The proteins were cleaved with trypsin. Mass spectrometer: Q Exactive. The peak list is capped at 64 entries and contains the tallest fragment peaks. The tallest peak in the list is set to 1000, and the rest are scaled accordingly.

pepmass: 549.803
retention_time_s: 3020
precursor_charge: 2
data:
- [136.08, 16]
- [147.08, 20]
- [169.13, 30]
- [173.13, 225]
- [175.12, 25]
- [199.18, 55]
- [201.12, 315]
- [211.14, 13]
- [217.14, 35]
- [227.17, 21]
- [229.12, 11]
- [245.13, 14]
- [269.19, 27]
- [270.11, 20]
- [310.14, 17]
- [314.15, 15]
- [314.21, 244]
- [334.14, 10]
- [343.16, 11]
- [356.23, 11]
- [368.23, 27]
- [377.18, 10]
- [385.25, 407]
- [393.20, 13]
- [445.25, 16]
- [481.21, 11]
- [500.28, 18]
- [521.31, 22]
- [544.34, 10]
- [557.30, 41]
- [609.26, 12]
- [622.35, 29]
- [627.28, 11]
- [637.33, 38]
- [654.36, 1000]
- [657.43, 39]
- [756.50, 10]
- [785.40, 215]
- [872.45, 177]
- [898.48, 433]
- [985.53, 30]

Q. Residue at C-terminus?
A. It is arginine (R).

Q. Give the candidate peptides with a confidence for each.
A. TVLMPGDPLR
Chance of being right: 99%

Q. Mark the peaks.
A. 654.36 -> y6, 898.48 -> y8, 385.25 -> y3, 201.12 -> b2, 314.21 -> b3, 173.13 -> a2, 785.40 -> y7, 557.30 -> y5, 637.33 -> y6-NH3, 217.14 -> internal LM-CO, 368.23 -> y3-NH3, 175.12 -> y1, 270.11 -> internal PGD, 500.28 -> y4, 445.25 -> b4, 245.13 -> internal LM, 211.14 -> internal PL, 393.20 -> y7^2+